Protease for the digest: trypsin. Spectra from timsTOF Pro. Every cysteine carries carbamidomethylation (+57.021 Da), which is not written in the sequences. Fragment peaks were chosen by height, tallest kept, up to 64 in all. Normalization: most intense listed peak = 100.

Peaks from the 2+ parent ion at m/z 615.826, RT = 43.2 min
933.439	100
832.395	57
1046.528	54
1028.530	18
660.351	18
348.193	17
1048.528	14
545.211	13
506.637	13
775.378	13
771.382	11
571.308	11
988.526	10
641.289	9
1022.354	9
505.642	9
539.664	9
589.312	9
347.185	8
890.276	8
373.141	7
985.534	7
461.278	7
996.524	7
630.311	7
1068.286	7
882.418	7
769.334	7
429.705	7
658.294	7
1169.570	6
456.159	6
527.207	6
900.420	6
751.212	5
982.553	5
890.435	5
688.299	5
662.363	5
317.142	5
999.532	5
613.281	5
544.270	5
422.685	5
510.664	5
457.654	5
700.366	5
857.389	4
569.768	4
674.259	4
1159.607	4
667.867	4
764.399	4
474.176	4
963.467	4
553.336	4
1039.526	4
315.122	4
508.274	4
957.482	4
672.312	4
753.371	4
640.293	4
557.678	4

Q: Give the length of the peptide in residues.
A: 12 residues long.

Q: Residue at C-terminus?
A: Lysine, i.e. K.

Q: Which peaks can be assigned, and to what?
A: 347.185 (y3) | 589.312 (y5) | 660.351 (y6) | 775.378 (y7) | 832.395 (y8) | 933.439 (y9) | 1046.528 (y10) | 1159.607 (y11) | 571.308 (b6) | 771.382 (b8) | 1028.530 (y10-18) | 753.371 (b8-18)

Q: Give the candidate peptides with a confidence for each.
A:
#1 ALLTGDAELAEK: very high, 99%

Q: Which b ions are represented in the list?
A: b6 and b8.

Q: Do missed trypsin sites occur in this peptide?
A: Missed sites: 0.